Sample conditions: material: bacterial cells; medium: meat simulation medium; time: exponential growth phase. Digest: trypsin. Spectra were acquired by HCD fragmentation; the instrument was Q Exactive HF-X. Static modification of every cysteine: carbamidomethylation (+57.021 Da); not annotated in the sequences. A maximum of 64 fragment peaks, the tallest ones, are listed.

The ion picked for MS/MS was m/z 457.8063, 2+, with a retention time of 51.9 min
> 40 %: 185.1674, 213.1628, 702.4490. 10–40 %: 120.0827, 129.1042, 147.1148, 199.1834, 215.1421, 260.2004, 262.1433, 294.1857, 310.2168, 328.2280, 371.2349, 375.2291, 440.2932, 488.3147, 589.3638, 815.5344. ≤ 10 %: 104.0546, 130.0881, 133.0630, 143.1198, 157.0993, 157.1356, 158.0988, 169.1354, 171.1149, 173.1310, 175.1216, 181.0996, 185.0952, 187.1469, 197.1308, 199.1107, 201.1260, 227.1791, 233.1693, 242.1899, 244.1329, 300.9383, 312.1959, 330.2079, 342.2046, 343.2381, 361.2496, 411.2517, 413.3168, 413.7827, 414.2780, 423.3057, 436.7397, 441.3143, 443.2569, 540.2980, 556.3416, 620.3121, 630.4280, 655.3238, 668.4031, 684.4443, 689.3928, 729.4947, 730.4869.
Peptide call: VLLTLIDK
Confidence: near certain
Modified residues: none
Chemical formula: C43H79N9O12
Matched intensity: 68%
Bonds covered: 7 of 7
Measured neutral mass: 913.598 Da
Peptide ends: one end was not made by the enzyme
Interpreted peaks:
147.1148	y1+
262.1433	y2+
375.2291	y3+
488.3147	y4+
589.3638	y5+
702.4490	y6+
815.5344	y7+
213.1628	b2+
129.1042	y1-H2O+
130.0881	y1-NH3+
244.1329	y2-H2O+
684.4443	y6-H2O+
185.1674	a2+
187.1469	LT-CO internal
197.1308	LT-H2O internal
199.1834	LL-CO internal
215.1421	LT internal
227.1791	LL internal
310.2168	LLT-H2O internal
328.2280	LLT internal
342.2046	LID internal
441.3143	LLTL internal
443.2569	TLID internal